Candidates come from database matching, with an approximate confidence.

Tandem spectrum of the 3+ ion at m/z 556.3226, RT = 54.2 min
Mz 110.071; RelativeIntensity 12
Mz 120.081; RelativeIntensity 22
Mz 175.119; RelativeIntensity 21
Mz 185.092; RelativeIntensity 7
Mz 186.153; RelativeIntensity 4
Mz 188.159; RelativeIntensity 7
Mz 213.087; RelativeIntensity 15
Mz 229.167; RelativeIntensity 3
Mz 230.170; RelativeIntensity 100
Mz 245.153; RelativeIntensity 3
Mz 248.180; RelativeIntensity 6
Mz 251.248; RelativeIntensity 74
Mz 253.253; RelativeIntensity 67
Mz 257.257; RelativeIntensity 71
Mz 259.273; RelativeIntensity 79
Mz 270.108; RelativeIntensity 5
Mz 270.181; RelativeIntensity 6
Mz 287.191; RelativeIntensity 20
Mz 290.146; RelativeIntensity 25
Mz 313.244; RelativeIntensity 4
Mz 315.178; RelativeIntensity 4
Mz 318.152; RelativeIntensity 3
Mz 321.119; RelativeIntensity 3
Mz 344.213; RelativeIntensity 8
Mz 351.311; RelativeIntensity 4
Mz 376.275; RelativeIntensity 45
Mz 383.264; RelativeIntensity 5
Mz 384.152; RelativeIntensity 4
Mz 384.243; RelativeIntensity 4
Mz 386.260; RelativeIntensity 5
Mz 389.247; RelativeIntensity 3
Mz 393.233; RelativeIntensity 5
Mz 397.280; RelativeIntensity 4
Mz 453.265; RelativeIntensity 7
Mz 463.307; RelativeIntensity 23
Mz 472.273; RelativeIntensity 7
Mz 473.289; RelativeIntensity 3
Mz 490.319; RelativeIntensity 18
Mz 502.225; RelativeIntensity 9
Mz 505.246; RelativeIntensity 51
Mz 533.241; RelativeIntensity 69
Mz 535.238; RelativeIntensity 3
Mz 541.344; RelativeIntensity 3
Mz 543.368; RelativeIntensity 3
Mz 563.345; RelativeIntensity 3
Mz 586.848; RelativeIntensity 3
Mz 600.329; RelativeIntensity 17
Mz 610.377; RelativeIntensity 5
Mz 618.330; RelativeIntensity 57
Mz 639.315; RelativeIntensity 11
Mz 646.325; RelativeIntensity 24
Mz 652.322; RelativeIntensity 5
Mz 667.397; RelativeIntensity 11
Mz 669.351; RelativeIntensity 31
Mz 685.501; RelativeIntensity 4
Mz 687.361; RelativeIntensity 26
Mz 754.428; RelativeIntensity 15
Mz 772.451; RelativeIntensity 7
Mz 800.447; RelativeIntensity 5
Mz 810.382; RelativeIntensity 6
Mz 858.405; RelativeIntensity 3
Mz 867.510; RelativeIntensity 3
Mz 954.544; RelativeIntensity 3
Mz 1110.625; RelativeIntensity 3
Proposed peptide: [+229.1629]-NQQSILSGFSK[+229.1629]
Estimated confidence: confident
PTMs: a TMT 6/10/11-plex tag on the N-terminus and a TMT 6/10/11-plex tag on K11
Molecular formula: C68[13C]8H125N17[15N]2O22
Calculated monoisotopic mass: 1665.9456 Da
Intensity explained: 30%
Bonds covered: 10 of 10
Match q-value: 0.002
Precursor neutral mass: 1665.946 Da
Identified fragments: y1 (376.275), y2 (463.307), y3 (610.377), y4 (667.397), y5 (754.428), y6 (867.510), b1 (344.213), b2 (472.273), b3 (600.329), b4 (687.361), b5 (800.447), b4-H2O (669.351), a5 (772.451), immonium F (120.081), tag ion (230.170)

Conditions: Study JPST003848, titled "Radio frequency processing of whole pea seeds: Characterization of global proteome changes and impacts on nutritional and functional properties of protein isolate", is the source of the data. Sample organism: Lathyrus oleraceus subsp. oleraceus. Sample conditions: material: seed protein isolate. Digestion of the proteins employed trypsin. Measurements were performed with Q Exactive as the instrument.